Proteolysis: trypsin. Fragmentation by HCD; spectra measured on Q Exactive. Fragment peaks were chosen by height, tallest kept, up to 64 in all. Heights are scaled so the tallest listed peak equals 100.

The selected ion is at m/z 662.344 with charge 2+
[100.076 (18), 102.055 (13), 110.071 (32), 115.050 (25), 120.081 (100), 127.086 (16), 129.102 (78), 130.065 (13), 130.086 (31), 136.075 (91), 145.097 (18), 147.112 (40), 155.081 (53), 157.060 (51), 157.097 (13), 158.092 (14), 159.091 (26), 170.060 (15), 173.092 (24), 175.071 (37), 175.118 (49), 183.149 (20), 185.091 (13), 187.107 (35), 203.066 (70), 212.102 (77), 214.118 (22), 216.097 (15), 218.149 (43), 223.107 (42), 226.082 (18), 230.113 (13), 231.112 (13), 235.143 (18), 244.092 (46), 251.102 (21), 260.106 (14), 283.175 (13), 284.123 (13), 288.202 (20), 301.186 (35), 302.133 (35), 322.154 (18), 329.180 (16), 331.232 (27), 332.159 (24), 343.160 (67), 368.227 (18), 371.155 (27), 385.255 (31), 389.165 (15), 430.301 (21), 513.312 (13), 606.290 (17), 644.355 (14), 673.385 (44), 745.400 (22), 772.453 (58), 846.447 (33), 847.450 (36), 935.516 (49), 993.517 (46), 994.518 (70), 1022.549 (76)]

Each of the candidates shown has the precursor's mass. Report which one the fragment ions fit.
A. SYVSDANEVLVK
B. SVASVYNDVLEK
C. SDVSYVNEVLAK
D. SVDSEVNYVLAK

Answer: C
Number of matched b and y ions: 3 for A, 2 for B, 11 for C and 9 for D.

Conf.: 0.99
Marked peaks: imm. E (102.055) | y1-H2O (129.102) | y1-NH3 (130.086) | imm. Y (136.075) | y1 (147.112) | a2 (175.071) | b2 (203.066) | y2 (218.149) | b3-H2O (284.123) | b3 (302.133) | y3 (331.232) | internal-VNE (343.160) | b4-H2O (371.155) | b4 (389.165) | y4 (430.301) | y6 (673.385) | y7 (772.453) | y8 (935.516) | y9 (1022.549)
Likely interfering peptide: ATGVFTTMQPLR, charge 2, m/z 661.35; its peaks: b2 (173.092) | y1 (175.118) | b3 (230.113) | y2 (288.202) | b4 (329.180) | y3 (385.255) | y4 (513.312) | y5 (644.355) | y6 (745.400) | y7 (846.447) | y8 (993.517)